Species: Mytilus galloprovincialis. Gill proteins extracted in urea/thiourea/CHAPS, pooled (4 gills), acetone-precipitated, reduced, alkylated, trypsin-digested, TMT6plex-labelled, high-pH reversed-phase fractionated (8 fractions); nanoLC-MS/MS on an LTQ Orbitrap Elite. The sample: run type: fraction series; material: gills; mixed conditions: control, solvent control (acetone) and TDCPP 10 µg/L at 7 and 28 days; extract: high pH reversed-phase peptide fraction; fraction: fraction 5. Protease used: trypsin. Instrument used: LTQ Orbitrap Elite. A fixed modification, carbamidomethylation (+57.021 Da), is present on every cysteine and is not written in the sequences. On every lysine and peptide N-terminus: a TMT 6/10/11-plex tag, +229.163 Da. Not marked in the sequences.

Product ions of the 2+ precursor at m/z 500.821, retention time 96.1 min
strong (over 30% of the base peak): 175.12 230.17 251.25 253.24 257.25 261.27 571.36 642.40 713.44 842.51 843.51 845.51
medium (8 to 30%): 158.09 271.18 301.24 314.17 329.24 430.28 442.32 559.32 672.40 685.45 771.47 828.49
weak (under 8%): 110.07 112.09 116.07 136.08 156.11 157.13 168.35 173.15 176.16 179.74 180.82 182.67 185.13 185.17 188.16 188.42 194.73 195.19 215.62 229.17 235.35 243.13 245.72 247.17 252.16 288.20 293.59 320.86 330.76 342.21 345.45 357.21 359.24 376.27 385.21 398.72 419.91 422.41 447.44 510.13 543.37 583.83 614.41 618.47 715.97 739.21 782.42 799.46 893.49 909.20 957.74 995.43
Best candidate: VIEAALR
Estimated probability: 99%
Theoretical neutral mass: 999.6280 Da
Explained intensity: 42%
Bonds covered: 6 of 6
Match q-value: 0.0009
Protein: Poly [ADP-ribose] polymerase (MGAL_10B032600, A0A8B6CYA7)
Protein positions: 989-995
Taxon: Mytilus galloprovincialis
Neutral mass: 999.627 Da
Fragment assignments: 642.40 b4 | 571.36 b3 | 713.44 b5 | 175.12 y1 | 230.17 tag ion | 430.28 y4 | 329.24 b1 | 672.40 y6 | 301.24 a1 | 685.45 a5 | 271.18 y2-NH3 | 559.32 y5 | 158.09 y1-NH3 | 442.32 b2 | 314.17 internal IEA | 385.21 internal IEAA | 614.41 a4 | 342.21 y3-NH3 | 112.09 imm R-NH3 | 543.37 a3 | 359.24 y3 | 288.20 y2